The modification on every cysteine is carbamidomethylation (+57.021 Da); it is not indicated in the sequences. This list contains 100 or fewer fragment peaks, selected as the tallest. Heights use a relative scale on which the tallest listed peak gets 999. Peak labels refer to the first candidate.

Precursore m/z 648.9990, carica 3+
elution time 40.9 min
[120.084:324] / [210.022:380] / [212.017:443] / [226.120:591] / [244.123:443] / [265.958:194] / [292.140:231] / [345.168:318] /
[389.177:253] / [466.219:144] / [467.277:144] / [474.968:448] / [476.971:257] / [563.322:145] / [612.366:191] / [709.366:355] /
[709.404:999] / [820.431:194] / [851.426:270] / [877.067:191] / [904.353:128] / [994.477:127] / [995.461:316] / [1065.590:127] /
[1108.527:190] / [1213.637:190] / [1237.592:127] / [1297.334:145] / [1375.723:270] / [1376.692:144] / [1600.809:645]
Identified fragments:
226.12: b2-H2O
709.40: y6
820.43: y7-NH3
851.43: y14++
995.46: b8
1108.53: b9
1375.72: y11
1600.81: y13
Leading candidate: DKTPQYFDIQPHTNIK, probability 0.90
PTMs: none | Chemical formula: C88H133N23O27 | Mass error: +0.5 ppm | Explained intensity: 39% | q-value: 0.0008 | Neutral mass: 1943.975 Da

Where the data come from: The digesting enzyme was trypsin.